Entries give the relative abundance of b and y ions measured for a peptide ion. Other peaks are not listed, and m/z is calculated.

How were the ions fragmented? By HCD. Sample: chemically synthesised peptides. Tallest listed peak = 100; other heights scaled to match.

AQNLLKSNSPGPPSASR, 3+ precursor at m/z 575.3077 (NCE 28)
175.1190	2	y1
200.1030	38	b2
259.1401	4	y5^2+
262.1510	2	y2
307.6665	91	y6^2+
314.1459	16	b3
333.1881	2	y3
336.1772	3	y7^2+
384.7036	73	y8^2+
420.2201	4	y4
427.2299	13	b4
428.2196	8	y9^2+
435.2456	1	b8^2+
478.7616	5	b9^2+
517.2729	56	y5
527.2880	1	b10^2+
540.3140	8	b5
555.7988	1	b11^2+
592.8046	20	y12^2+
614.3256	46	y6
649.3466	40	y13^2+
671.3471	49	y7
705.8886	17	y14^2+
755.4410	3	b7
762.9101	100	y15^2+
768.3999	65	y8
855.4319	7	y9
869.4839	6	b8
956.5160	25	b9
969.4749	4	y10
1056.5068	16	y11
1110.5902	13	b11
1184.6018	5	y12
1297.6859	1	y13

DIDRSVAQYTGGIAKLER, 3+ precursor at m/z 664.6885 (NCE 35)
175.1190	82	y1
229.1183	19	b2
273.1739	8	y4^2+
304.1616	10	y2
308.6925	15	y5^2+
343.6770	3	b6^2+
365.2345	7	y6^2+
379.1956	18	b7^2+
393.7452	21	y7^2+
417.2456	33	y3
422.2560	31	y8^2+
443.2249	14	b8^2+
472.7798	34	y9^2+
500.2463	6	b4
524.7565	6	b9^2+
545.3406	34	y4
554.3115	13	y10^2+
575.2804	9	b10^2+
587.2784	12	b5
603.7911	3	b11^2+
616.3777	80	y5
653.8593	3	y12^2+
686.3468	42	b6
729.4617	8	y6
757.3839	67	b7
786.4832	27	y7
843.5047	100	y8
882.4736	8	y16^2+
885.4424	84	b8
944.5524	53	y9
1048.5059	14	b9
1107.6157	20	y10
1149.5535	3	b10
1263.5964	9	b12

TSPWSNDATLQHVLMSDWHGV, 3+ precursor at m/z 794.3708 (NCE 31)
189.0870	35	b2
312.1666	96	y3
472.2191	4	b4
498.2459	69	y4
559.2511	6	b5
590.7820	25	y10^2+
613.2729	12	y5
700.3049	40	y6
711.3533	9	y12^2+
761.8772	10	y13^2+
797.3958	27	y14^2+
831.3454	45	y7
841.4037	6	b15^2+
854.9092	19	y15^2+
911.9307	16	y16^2+
942.4332	4	b17^2+
944.4294	100	y8
955.4467	94	y17^2+
1043.4979	48	y9
1048.4863	46	y18^2+
1097.0127	21	y19^2+
1180.5568	36	y10
1308.6154	7	y11
1421.6995	7	y12
1522.7471	5	y13
1593.7842	6	y14

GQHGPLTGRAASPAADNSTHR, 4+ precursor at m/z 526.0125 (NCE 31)
175.1190	14	y1
186.0873	15	b2
207.1164	7	y3^2+
307.6539	19	y5^2+
312.1779	10	y2
323.1462	17	b3
365.1674	21	y6^2+
380.1677	12	b4
400.6859	10	y7^2+
413.2256	23	y3
484.7309	12	y9^2+
500.2576	32	y4
567.2941	100	b12^2+
574.6274	15	y17^3+
593.6346	28	y18^3+
614.3005	32	y5
639.3209	56	y19^3+
651.3391	72	b14^2+
686.8577	23	b15^2+
729.3275	32	y6
744.3711	38	b16^2+
756.3691	13	y15^2+
800.3646	21	y7
801.3926	17	b17^2+
812.9111	10	y16^2+
889.9482	9	y18^2+

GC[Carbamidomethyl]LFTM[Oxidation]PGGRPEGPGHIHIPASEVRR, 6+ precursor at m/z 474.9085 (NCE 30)
175.1190	21	y1
215.6479	36	y3^2+
218.0594	40	b2
331.1435	16	b3
331.2201	1	y2
355.5368	15	y9^3+
359.2037	3	y6^2+
393.2315	9	y10^3+
407.7301	100	y7^2+
430.2885	3	y3
438.9178	9	y11^3+
464.2722	32	y8^2+
478.2119	5	b4
490.2759	4	y13^3+
509.2831	11	y14^3+
532.8016	62	y9^2+
552.2972	2	y15^3+
579.2595	8	b5
584.6482	6	y16^3+
589.3436	24	y10^2+
646.3631	2	y5
655.6890	4	y18^3+
657.8731	6	y11^2+
674.6962	20	y19^3+
686.3839	6	y12^2+
707.0471	39	y20^3+
717.4002	4	y6
763.4210	2	y14^2+
814.4530	39	y7
876.4590	2	y24^3+
876.4686	2	y16^2+
927.5370	1	y8

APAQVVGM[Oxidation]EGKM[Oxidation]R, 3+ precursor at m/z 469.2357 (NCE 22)
169.0972	25	b2
175.1190	2	y1
240.1343	10	b3
254.1390	5	y4^2+
322.1544	1	y2
368.1928	8	b4
420.6888	10	y7^2+
467.2613	7	b5
470.2230	35	y8^2+
507.2708	3	y4
519.7571	45	y9^2+
566.3297	2	b6
583.7864	31	y10^2+
616.2941	5	b12^2+
619.3050	100	y11^2+
623.3511	2	b7
636.3134	4	y5
667.8314	22	y12^2+
840.3702	3	y7
899.4291	1	b9
939.4387	1	y8

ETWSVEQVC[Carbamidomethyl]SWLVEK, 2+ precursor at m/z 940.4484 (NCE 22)
147.1128	7	y1
231.0975	2	b2
276.1554	25	y2
375.2238	26	y3
417.1768	6	b3
488.3079	17	y4
504.2089	9	b4
603.2773	10	b5
674.3872	8	y5
732.3199	11	b6
761.4192	13	y6
825.4033	50	y13^2+
860.3785	9	b7
875.9271	5	y14^2+
921.4499	60	y7
959.4469	16	b8
1020.5182	38	y8
1119.4775	5	b9
1148.5769	36	y9
1277.6195	100	y10
1376.6879	21	y11
1392.5889	5	b11
1463.7198	26	y12
1505.6730	7	b12
1604.7413	7	b13
1733.7839	2	b14

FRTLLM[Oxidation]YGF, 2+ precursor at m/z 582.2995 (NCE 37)
166.0863	87	y1
223.1077	39	y2
304.1768	7	b2
316.2000	4	b5^2+
386.1711	5	y3
389.7177	6	b6^2+
405.2245	8	b3
518.3085	28	b4
533.2064	2	y4
631.3926	100	b5
778.4280	64	b6
941.4913	6	b7
998.5128	9	b8

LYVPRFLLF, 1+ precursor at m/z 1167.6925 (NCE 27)
629.3770	59	b5
792.4767	83	y6
889.5294	24	b7
1002.6135	100	b8